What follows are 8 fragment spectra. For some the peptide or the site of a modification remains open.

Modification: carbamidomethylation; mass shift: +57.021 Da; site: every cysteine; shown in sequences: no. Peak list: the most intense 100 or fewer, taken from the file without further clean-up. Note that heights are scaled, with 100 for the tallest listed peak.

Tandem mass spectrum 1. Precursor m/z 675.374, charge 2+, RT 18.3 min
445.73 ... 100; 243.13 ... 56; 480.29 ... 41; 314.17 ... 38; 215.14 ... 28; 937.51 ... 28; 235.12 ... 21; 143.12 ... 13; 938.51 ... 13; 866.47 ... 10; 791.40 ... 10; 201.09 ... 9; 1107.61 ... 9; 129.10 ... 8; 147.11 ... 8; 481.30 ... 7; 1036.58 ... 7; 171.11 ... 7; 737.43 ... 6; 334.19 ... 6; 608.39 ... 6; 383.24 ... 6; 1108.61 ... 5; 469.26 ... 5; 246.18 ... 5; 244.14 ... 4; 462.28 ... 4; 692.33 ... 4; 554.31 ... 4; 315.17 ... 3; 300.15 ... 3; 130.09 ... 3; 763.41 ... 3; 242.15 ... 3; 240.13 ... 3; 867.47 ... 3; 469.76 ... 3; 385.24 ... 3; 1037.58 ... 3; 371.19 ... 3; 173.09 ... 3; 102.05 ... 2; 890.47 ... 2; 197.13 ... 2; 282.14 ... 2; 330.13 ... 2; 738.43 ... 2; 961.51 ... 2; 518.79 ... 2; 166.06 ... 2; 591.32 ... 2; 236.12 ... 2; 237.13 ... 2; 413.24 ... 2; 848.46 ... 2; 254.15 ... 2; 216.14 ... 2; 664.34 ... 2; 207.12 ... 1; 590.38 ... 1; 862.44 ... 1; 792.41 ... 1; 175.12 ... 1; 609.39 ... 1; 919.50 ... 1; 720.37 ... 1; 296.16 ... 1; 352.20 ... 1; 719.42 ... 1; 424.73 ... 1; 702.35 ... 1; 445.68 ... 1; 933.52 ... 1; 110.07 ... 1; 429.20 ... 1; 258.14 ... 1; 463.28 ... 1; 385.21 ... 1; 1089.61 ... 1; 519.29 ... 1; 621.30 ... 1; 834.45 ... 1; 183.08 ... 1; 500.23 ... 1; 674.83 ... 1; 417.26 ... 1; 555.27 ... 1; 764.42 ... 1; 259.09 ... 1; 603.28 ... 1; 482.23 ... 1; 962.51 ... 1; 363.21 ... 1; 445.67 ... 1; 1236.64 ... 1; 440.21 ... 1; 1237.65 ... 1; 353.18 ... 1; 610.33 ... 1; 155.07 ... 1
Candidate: LEAVAEEKPHVK (confidence 0.99)
Explained intensity: 73%
Order taken from the database: L1-E2
Annotated peaks: immonium E = 102.05, immonium H = 110.07, y1-H2O = 129.10, y1-NH3 = 130.09, int(AV-CO) = 143.12, y1 = 147.11, int(AV) = 171.11, int(EA-CO) = 173.09, int(EA-H2O) = 183.08, int(EA) = 201.09, int(PH-CO) = 207.12, a2 = 215.14, a2 13C = 216.14, int(PH) = 235.12, int(PH) 13C = 236.12, int(HV) = 237.13, int(EK-H2O) = 240.13, int(AVA) = 242.15, b2 = 243.13, b2 13C = 244.14, y2 = 246.18, int(EK) = 258.14, int(EE) = 259.09, int(EAV-H2O) = 282.14, b3-H2O = 296.16, int(EAV) = 300.15, b3 = 314.17, b3 13C = 315.17, int(AEE) = 330.13, int(PHV) = 334.19, int(KPH) = 363.21, int(EAVA) = 371.19, y3 = 383.24, a4 = 385.24, b4 = 413.24, y7-H2O++ = 424.73, int(VAEE) = 429.20, y4-H2O = 462.28, y4-H2O 13C = 463.28, y8++ = 469.26, y8++ 13C = 469.76, y4 = 480.29, y4 13C = 481.30, y9++ = 518.79, y9++ 13C = 519.29, y10++ = 554.31, y5 = 608.39, y5 13C = 609.39, y6-H2O = 719.42, y6 = 737.43, y6 13C = 738.43, y7-H2O = 848.46, y7 = 866.47, y7 13C = 867.47, y8-H2O = 919.50, y8 = 937.51, y8 13C = 938.51, y9 = 1036.58, y9 13C = 1037.58, y10-H2O = 1089.61, y10 = 1107.61, y10 13C = 1108.61

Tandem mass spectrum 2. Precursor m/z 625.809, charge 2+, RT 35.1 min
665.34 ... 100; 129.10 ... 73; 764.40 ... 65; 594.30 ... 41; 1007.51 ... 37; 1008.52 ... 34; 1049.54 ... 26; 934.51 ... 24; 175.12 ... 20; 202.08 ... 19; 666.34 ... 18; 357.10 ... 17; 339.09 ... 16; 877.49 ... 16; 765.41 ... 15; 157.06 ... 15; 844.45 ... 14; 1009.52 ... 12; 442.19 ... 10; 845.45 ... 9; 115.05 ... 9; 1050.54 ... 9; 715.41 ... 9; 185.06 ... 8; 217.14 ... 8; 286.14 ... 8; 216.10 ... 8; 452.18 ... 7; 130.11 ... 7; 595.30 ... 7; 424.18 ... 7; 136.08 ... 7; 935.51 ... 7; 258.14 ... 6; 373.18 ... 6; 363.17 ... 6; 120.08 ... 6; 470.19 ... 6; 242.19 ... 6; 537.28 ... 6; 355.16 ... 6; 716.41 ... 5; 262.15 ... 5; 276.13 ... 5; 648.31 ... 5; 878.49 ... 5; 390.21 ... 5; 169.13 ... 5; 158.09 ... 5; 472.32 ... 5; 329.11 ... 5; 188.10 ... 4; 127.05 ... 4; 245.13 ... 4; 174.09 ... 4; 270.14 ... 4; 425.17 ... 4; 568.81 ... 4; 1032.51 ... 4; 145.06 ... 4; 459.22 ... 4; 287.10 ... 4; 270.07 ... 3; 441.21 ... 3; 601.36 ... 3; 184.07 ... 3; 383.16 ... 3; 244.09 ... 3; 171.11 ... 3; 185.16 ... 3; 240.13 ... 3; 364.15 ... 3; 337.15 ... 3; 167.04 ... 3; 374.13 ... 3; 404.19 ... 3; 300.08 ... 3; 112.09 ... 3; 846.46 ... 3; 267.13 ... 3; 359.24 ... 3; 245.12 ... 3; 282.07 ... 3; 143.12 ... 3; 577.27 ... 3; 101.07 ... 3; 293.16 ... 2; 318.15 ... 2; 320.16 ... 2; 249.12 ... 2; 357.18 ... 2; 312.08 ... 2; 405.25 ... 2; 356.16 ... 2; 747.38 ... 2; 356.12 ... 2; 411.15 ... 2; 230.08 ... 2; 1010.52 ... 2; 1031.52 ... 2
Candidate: SNN(deam)GLVAGFQSR (confidence 0.99)
Explained intensity: 56%
Order taken from the database: S1-N2
Annotated peaks: immonium Q = 101.07, immonium R-NH3 = 112.09, immonium F = 120.08, int(GL-CO) = 143.12, y1-NH3 = 158.09, int(GL) = 171.11, a2 = 174.09, y1 = 175.12, b2-H2O = 184.07, b2-NH3 = 185.06, int(QS-CO) = 188.10, b2 = 202.08, int(QS) = 216.10, int(NN(deam)) = 230.08, y2-NH3 = 245.12, y2 = 262.15, int(FQ) = 276.13, int(N(deam)GL) = 286.14, int(NN(deam)G) = 287.10, b3-NH3 = 300.08, b4-H2O = 356.12, b4-NH3 = 357.10, int(FQS) = 363.17, y3-NH3 = 373.18, b4 = 374.13, y3 = 390.21, int(AGFQ) = 404.19, b5-NH3 = 470.19, y4 = 537.28, y5-NH3 = 577.27, y5 = 594.30, y5 13C = 595.30, y6-NH3 = 648.31, y6 = 665.34, y6 13C = 666.34, y7-NH3 = 747.38, y7 = 764.40, y7 13C = 765.41, y8 = 877.49, y8 13C = 878.49, y9 = 934.51, y9 13C = 935.51, y10-H2O = 1031.52, y10-NH3 = 1032.51, y10 = 1049.54, y10 13C = 1050.54

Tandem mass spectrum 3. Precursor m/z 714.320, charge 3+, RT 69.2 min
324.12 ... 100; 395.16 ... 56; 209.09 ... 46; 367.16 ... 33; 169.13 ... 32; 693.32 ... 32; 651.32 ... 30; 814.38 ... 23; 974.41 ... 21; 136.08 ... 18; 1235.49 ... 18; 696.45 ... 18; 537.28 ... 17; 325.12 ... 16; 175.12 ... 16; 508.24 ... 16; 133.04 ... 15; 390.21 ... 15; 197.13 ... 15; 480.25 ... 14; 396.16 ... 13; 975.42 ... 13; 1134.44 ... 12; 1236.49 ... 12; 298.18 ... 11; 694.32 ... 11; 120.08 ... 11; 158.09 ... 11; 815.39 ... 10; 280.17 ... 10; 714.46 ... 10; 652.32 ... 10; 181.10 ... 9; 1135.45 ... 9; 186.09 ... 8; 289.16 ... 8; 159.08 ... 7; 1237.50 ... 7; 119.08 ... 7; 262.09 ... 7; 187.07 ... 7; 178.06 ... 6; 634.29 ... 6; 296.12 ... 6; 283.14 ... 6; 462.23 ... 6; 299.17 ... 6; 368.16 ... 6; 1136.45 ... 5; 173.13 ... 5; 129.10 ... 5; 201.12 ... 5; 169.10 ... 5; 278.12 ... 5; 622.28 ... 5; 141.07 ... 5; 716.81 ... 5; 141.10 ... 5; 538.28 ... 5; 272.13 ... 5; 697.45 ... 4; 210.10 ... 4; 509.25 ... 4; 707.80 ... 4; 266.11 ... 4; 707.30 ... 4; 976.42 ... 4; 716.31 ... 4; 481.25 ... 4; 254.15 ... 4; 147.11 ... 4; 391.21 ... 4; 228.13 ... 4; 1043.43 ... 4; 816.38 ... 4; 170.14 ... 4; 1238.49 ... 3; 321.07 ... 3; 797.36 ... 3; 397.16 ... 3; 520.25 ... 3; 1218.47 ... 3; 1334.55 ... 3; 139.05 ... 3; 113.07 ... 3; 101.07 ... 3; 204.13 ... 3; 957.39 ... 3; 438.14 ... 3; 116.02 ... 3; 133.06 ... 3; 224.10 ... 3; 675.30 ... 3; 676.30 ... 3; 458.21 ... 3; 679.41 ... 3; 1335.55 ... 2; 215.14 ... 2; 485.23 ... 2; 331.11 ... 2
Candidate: QPDAINAPVTCCYNFTNR (confidence 0.99)
Explained intensity: 81%
Order taken from the database: Q1-A7
Annotated peaks: a1 = 101.07, immonium F = 120.08, immonium C(cam) = 133.04, immonium Y = 136.08, int(AP-CO) = 141.10, y1-NH3 = 158.09, int(DA-CO) = 159.08, int(AP) = 169.10, int(PV-CO) = 169.13, int(PV-CO) 13C = 170.14, int(VT-CO) = 173.13, y1 = 175.12, int(NA) = 186.09, int(DA) = 187.07, int(PV) = 197.13, int(VT) = 201.12, b2-NH3 = 209.09, b2-NH3 13C = 210.10, int(IN) = 228.13, int(TC) = 262.09, y2-NH3 = 272.13, int(YN) = 278.12, int(PVT-H2O) = 280.17, int(NAP) = 283.14, y2 = 289.16, int(PVT) = 298.18, int(AIN) = 299.17, int(CC) = 321.07, b3-NH3 = 324.12, b3-NH3 13C = 325.12, y3 = 390.21, y3 13C = 391.21, b4-NH3 = 395.16, b4-NH3 13C = 396.16, b4-NH3 13C2 = 397.16, int(CYN) = 438.14, int(PVTC) = 458.21, b5-NH3 = 508.24, b5-NH3 13C = 509.25, y4-NH3 = 520.25, y4 = 537.28, y4 13C = 538.28, b6-NH3 = 622.28, y5-NH3 = 634.29, y5 = 651.32, y5 13C = 652.32, b7-NH3 = 693.32, b7-NH3 13C = 694.32, y11-H2O++ = 707.30, y11-NH3++ = 707.80, y11++ = 716.31, y11++ 13C = 716.81, y6-NH3 = 797.36, y6 = 814.38, y6 13C = 815.39, y6 13C2 = 816.38, y7-NH3 = 957.39, y7 = 974.41, y7 13C = 975.42, y7 13C2 = 976.42, y8 = 1134.44, y8 13C = 1135.45, y8 13C2 = 1136.45, y9-NH3 = 1218.47, y9 = 1235.49, y9 13C = 1236.49, y9 13C2 = 1237.50, y10 = 1334.55, y10 13C = 1335.55

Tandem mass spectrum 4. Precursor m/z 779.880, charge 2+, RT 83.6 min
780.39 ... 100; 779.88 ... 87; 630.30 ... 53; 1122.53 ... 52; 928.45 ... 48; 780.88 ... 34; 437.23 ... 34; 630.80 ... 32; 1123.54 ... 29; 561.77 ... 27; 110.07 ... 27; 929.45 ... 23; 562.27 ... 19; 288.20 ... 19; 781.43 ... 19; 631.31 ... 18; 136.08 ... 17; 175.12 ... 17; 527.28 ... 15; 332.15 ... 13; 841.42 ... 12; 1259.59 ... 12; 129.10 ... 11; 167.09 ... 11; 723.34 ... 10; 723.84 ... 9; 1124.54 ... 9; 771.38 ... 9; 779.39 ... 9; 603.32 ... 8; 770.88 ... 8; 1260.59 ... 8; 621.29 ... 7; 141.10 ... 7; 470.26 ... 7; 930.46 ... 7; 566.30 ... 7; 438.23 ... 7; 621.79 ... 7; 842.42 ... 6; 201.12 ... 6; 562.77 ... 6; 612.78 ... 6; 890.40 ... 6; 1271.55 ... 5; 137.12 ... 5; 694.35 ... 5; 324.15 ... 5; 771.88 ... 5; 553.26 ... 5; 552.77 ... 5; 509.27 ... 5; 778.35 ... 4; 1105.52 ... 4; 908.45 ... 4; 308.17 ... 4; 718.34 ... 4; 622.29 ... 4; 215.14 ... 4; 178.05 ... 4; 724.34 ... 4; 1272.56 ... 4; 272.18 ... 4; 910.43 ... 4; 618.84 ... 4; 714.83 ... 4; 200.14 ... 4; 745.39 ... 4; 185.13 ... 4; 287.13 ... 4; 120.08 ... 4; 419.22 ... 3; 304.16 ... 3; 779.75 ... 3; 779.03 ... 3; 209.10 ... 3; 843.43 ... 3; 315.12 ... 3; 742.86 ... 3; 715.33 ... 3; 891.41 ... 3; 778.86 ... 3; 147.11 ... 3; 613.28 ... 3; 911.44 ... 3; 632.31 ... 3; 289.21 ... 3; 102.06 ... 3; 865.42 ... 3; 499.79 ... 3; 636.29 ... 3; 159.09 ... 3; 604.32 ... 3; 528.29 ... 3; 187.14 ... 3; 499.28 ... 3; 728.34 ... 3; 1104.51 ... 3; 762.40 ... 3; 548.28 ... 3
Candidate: (ac)-CPHPPSAQWPALR (confidence 0.35)
Annotated peaks: immonium H = 110.07, immonium W = 159.09, y1 = 175.12, y2 = 288.20, y2 13C = 289.21, b11++ = 636.29, parent-H2O++ = 770.88, parent-NH3++ = 771.38, parent-NH3++ 13C = 771.88, parent++ = 779.88, b11 = 1271.55, b11 13C = 1272.56

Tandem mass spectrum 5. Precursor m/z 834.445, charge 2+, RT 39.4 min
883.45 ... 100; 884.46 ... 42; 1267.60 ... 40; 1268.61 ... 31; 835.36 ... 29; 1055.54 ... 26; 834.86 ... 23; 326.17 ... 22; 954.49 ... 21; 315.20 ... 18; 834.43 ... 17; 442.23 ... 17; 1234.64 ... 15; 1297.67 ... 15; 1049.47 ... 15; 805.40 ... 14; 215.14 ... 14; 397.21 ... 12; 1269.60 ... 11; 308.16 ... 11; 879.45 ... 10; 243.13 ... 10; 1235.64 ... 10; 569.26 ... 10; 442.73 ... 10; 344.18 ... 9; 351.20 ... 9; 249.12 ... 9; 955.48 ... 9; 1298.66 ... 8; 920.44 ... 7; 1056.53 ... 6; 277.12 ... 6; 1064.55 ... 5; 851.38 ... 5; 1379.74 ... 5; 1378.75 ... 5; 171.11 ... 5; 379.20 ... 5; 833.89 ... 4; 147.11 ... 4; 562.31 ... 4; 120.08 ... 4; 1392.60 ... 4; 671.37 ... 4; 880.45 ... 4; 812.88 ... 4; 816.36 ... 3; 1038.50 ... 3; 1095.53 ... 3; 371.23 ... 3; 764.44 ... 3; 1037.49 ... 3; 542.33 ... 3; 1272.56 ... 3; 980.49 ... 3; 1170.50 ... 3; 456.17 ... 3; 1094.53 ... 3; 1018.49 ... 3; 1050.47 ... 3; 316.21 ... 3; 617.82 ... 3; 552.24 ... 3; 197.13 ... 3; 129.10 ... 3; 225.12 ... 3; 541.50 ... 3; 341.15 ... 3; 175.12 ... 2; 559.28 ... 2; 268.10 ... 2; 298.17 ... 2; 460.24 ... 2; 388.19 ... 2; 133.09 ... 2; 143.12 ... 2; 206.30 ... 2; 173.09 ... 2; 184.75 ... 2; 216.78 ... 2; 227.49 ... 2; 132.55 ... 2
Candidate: Q(deam)LKELTAPDENIPAK (confidence 0.99)
Explained intensity: 47%
Order taken from the database: Q1-L2, E4-L5, P8-D9, N11-I12, P13-A14
Annotated peaks: y1-H2O = 129.10, y1 = 147.11, int(TA) = 173.09, a2 = 215.14, b2-H2O = 225.12, b2 = 243.13, y3 = 315.20, y3 13C = 316.21, int(ELT-H2O) = 326.17, int(ELT) = 344.18, b3 = 371.23, y8++ = 442.23, y8++ 13C = 442.73, int(PDEN) = 456.17, y5 = 542.33, int(PDENI) = 569.26, y6 = 671.37, y8 = 883.45, y8 13C = 884.46, y9 = 954.49, b9-NH3 = 980.49, y10-NH3 = 1038.50, y10 = 1055.54, y12 = 1297.67, y12 13C = 1298.66

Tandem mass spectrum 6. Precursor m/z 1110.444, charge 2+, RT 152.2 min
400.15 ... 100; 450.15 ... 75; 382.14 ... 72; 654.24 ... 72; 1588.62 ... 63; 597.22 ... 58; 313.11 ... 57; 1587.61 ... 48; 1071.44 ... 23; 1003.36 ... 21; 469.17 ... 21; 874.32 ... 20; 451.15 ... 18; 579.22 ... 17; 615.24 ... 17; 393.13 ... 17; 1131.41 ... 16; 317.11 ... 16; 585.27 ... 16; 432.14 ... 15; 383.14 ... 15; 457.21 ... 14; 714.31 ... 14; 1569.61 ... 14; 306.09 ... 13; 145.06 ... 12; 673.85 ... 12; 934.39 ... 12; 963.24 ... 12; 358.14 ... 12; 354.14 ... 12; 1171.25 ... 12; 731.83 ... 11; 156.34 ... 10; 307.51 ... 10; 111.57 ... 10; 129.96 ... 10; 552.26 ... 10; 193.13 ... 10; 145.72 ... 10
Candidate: QGSGSSQPMEVQEGYGFGSGDD picked at isotope +1 (confidence 0.45); or Q(deam)GSGSSQPMEVQEGYGFGSGDD (confidence 0.40)
The 1 Da shift has two readings: isotope or deamidation.
Annotated peaks for the first candidate: int(GS) = 145.06, y3 = 306.09, b4-NH3 = 313.11, int(GSGD) = 317.11, int(PME) = 358.14, y4 = 393.13, b5-NH3 = 400.15, y5-H2O = 432.14, y5 = 450.15, y5 13C = 451.15, int(PMEV) = 457.21, y6-H2O = 579.22, int(PMEVQ) = 585.27, y6 = 597.22, b7-NH3 = 615.24, y7 = 654.24, int(PMEVQE) = 714.31, y9 = 874.32, y10 = 1003.36, b11-NH3 = 1071.44, y11 = 1131.41, y15-H2O = 1569.61, y15 = 1587.61, y15 13C = 1588.62

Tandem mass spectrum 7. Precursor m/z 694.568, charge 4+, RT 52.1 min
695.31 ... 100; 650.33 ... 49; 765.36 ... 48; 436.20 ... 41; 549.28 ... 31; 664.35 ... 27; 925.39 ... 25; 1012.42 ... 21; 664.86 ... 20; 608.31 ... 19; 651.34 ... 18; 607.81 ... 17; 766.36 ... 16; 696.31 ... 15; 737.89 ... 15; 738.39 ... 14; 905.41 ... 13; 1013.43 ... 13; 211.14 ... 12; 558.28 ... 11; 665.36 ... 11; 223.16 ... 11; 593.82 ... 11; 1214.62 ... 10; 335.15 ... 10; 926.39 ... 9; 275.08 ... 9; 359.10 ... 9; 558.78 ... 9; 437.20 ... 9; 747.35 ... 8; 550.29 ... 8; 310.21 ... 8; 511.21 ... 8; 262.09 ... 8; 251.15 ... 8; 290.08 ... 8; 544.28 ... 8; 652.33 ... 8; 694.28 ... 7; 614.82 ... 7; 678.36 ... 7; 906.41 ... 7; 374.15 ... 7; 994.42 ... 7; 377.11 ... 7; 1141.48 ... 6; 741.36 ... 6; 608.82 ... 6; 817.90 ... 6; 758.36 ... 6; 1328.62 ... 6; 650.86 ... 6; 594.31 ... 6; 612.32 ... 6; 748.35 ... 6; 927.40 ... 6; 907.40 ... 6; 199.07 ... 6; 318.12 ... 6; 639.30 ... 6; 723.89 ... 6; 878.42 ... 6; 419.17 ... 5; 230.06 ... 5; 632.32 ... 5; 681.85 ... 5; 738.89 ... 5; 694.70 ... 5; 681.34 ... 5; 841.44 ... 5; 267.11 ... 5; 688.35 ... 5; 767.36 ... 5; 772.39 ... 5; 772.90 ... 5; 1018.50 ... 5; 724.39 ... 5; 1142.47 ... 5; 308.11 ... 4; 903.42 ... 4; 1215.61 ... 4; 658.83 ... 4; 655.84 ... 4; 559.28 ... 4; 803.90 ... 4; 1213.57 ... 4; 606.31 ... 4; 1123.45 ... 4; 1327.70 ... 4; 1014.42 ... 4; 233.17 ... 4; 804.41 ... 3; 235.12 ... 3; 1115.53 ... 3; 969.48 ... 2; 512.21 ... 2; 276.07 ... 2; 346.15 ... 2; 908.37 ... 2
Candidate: CNVHKHEPLVLFCESCDTLTCR (confidence 0.99)
Explained intensity: 67%
Order taken from the database: C1-N2, H6-E7, P8-L9, C21-R22
Annotated peaks: int(PL) = 211.14, int(TC) = 262.09, int(HE) = 267.11, b2 = 275.08, int(CD) = 276.07, int(CE) = 290.08, int(FC) = 308.11, int(PLV) = 310.21, y2-NH3 = 318.12, y2 = 335.15, a3 = 346.15, int(CES-H2O) = 359.10, b3 = 374.15, int(CES) = 377.11, y3-NH3 = 419.17, y3 = 436.20, y3 13C = 437.20, b4 = 511.21, b4 13C = 512.21, y4 = 549.28, y4 13C = 550.29, b9++ = 558.28, b9++ 13C = 558.78, b9++ 13C2 = 559.28, b10++ = 607.81, b10++ 13C = 608.31, b10++ 13C2 = 608.82, y5-H2O = 632.32, b5 = 639.30, y5 = 650.33, y5 13C = 651.34, b11-NH3++ = 655.84, b11++ = 664.35, b11++ 13C = 664.86, b11++ 13C2 = 665.36, b12++ = 737.89, b12++ 13C = 738.39, b12++ 13C2 = 738.89, y6-H2O = 747.35, y6-H2O 13C = 748.35, b6-H2O = 758.36, y6 = 765.36, y6 13C = 766.36, y6 13C2 = 767.36, b13++ = 817.90, b7 = 905.41, b7 13C = 906.41, y7-NH3 = 908.37, y7 = 925.39, y7 13C = 926.39, y7 13C2 = 927.40, y8-H2O = 994.42, y8 = 1012.42, y8 13C = 1013.43, b9 = 1115.53, y9-H2O = 1123.45, y9 = 1141.48, b10 = 1214.62, b11 = 1327.70

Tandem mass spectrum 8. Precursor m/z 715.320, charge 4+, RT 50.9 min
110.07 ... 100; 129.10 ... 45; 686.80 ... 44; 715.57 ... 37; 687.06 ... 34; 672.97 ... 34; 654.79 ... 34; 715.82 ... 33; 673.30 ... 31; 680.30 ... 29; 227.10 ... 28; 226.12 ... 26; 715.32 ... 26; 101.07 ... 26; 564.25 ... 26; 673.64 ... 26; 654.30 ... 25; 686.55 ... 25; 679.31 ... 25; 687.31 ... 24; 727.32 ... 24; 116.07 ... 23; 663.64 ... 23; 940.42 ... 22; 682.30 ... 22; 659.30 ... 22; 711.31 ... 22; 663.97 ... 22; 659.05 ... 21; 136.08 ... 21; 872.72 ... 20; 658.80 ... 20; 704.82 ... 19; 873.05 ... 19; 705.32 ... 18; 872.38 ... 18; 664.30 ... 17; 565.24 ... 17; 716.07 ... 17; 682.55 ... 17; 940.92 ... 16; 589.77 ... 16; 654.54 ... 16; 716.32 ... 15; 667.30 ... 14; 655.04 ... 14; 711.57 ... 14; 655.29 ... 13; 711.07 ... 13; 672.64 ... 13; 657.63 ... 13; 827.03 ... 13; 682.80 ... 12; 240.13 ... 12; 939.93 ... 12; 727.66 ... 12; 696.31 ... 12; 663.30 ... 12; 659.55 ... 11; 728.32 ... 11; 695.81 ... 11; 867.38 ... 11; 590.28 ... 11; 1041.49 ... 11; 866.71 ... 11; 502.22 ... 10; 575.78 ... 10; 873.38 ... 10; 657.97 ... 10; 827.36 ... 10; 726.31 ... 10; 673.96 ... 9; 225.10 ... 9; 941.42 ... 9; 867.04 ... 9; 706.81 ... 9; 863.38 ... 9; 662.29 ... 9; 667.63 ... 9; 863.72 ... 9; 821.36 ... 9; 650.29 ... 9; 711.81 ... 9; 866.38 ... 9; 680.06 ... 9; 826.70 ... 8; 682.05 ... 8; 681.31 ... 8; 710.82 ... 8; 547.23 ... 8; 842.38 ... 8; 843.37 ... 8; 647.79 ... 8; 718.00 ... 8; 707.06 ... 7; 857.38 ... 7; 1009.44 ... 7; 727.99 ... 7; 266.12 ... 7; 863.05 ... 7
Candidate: KEEDSHTTLHETPTTGN(deam)HYPSNHQP (confidence 0.90); or KEEDSHTTLHETPTTGNHYPSN(deam)HQP (confidence 0.05)
The fragments leave the site open.
Explained intensity: 51%
Order taken from the database: K1-D4, S5-H6, T7-L9, P13-N17, P20-N22
Annotated peaks for the first candidate: immonium Q = 101.07, immonium H = 110.07, y1 = 116.07, immonium Y = 136.08, int(SH) = 225.10, y2-H2O = 226.12, y2-NH3 = 227.10, b2-H2O = 240.13, int(HQ) = 266.12, b4 = 502.22, y5-H2O = 564.25, y5-NH3 = 565.24, b10++ = 589.77, b10++ 13C = 590.28, b11++ = 654.30, b11++ 13C = 654.79, b11++ 13C2 = 655.29, y6-NH3 = 662.29, b18+++ = 672.97, b18+++ 13C = 673.30, b18+++ 13C2 = 673.64, y6 = 679.31, b12-H2O++ = 695.81, b12-NH3++ = 696.31, b12++ = 704.82, b12++ 13C = 705.32, parent-H2O++++ = 710.82, parent-NH3++++ = 711.07, parent-NH3++++ 13C = 711.31, parent-NH3++++ 13C2 = 711.57, parent-NH3++++ 13C3 = 711.81, b6 = 726.31, b19+++ = 727.32, b19+++ 13C = 727.66, b19+++ 13C2 = 727.99, b22+++ = 826.70, b22+++ 13C = 827.03, b22+++ 13C2 = 827.36, y7 = 842.38, b23+++ = 872.38, b23+++ 13C = 872.72, b23+++ 13C2 = 873.05, b23+++ 13C3 = 873.38, b17++ = 940.42, b17++ 13C = 940.92, b17++ 13C2 = 941.42, b9 = 1041.49

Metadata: Species of origin: Homo sapiens. Precursors were fragmented using HCD.